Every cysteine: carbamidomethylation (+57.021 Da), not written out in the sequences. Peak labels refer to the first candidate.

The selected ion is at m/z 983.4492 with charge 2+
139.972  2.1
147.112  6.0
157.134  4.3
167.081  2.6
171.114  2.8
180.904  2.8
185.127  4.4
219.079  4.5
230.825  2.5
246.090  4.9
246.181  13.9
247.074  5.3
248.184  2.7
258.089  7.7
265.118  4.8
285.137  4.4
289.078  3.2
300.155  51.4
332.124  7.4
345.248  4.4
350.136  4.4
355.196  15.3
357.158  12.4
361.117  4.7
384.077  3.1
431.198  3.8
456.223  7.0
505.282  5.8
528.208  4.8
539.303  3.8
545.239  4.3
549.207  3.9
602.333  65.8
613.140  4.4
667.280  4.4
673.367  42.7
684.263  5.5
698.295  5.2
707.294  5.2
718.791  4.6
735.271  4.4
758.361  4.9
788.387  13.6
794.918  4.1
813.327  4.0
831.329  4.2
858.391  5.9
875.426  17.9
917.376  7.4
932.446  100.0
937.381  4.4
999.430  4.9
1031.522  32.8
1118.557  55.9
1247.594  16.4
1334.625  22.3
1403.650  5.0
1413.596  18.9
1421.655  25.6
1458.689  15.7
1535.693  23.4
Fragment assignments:
mz,ion
932.45,y9
602.33,y5
1118.56,y11
300.16,b3
673.37,y6
1031.52,y10
1421.66,y14
1535.69,y15
1334.63,y13
875.43,y8
1247.59,y12
246.18,y2
788.39,y7
357.16,PCV internal
258.09,PC internal
917.38,b9-H2O
456.22,PCVV internal
147.11,y1
858.39,y8-NH3
505.28,y4
247.07,DM internal
1403.65,y14-H2O
246.09,MN internal
528.21,b5-NH3
361.12,DMN internal
219.08,DM-CO internal
185.13,b2
345.25,y3
157.13,a2
545.24,b5
831.33,b8-NH3
431.20,b4
Match: LADMNSSESVGSDAPCVVK
Assignment confidence: 99%
Runners-up: none
Modified residues: only the fixed ones
Chemical formula: C79H132N22O32S2
Monoisotopic mass: 1964.8819 Da
Precursor neutral mass: 1964.884 Da
Order not fixed by the main ion series: L1-A2

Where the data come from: Sample from Homo sapiens. Recorded for this sample: strain: K562; treatment: none (nuclear proteome); extract: nuclear extract, FASP digest; method: label-free, SAX fractionation; fraction: SAX pH 6. Dissociation method: HCD.